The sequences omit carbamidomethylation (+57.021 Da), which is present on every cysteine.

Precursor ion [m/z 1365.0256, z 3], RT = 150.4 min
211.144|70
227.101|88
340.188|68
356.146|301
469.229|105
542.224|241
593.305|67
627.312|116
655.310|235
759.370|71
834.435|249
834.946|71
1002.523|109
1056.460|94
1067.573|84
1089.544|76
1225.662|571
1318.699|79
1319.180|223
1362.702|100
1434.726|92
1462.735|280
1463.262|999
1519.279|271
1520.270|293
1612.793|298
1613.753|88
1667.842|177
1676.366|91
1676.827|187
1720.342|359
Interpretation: LPEEWSQWLGGSSWPGYVRPLPPAAIESPAVAAPAYSR
Estimated confidence: 90%
Chemical formula: C191H278N48O53
Monoisotopic mass: 4092.0534 Da
Cleavages seen: 13 of 37
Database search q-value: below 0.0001
Source protein: Heat shock protein beta-1 (HSPB1, P04792)
Protein positions: 38-75
Observed mass: 4092.055 Da
Order not fixed by the main ion series: L1-P2, Q7-W8, G10-S13, P15-L21, P22-S28, P29-A30, V31-A33, P34-R38
Marked peaks:
b2	211.144
int(PE)	227.101
b3	340.188
int(PEE)	356.146
b4	469.229
int(PEEW)	542.224
y5	593.305
a5	627.312
b5	655.310
y8	834.435
y10	1002.523
b8	1056.460
y24^2+	1225.662
y25^2+	1318.699
y29^2+	1462.735
y30^2+	1519.279
y17	1667.842
y32^2+	1676.366

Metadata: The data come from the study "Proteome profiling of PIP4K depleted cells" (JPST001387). The analysed material came from Homo sapiens. Sample conditions: strain: U2OS; material: cells. Digestion enzyme: trypsin. Instrument used: Q Exactive.